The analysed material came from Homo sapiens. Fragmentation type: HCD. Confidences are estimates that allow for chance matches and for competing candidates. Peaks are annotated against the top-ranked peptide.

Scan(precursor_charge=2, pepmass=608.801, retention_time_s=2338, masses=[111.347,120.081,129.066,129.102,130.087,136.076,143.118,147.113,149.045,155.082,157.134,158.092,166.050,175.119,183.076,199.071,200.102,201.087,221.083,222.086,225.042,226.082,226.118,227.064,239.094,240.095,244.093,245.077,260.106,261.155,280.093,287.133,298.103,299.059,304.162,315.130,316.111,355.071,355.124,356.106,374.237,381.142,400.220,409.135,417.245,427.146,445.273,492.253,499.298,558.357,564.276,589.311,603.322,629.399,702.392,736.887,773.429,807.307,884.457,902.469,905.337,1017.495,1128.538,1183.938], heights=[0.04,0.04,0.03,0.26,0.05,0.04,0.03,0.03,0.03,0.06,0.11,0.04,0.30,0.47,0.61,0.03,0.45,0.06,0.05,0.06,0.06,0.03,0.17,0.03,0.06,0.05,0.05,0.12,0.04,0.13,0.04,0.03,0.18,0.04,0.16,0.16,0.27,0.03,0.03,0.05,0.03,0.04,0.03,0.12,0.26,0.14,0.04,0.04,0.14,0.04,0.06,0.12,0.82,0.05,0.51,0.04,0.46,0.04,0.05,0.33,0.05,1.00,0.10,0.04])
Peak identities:
| m/z | ion |
|---|---|
| 175.119 | y1 +R |
| 304.162 | y2 +E |
| 417.245 | y3 +L |
| 603.322 | y4 +W |
| 702.392 | y5 +V |
| 773.429 | y6 +A |
| 902.469 | y7 +E |
| 1017.495 | y8 +D |
| 200.102 | b2 +AQ |
| 315.130 | b3 +D |
| 158.092 | y1-NH3 |
| 400.220 | y3-NH3 |
| 884.457 | y7-H2O |
| 1128.538 | y9-NH3 |
| 564.276 | y9-H2O^2 |
| 183.076 | b2-NH3 |
| 298.103 | b3-NH3 |
| 427.146 | b4-NH3 |
| 287.133 | a3 |
| 201.087 | int EA |
| 227.064 | int DE-H2O |
| 244.093 | int QD |
| 245.077 | int DE |
| 316.111 | int DEA |
Peptide: AQDEAVWLER
Reliability: 0.99
Molecular formula: C53H81N15O18; Matched intensity: 71%; Source protein: DNA-3-methyladenine glycosylase (MPG, P29372); Protein positions: 237-246; Order taken from the database: A1-Q2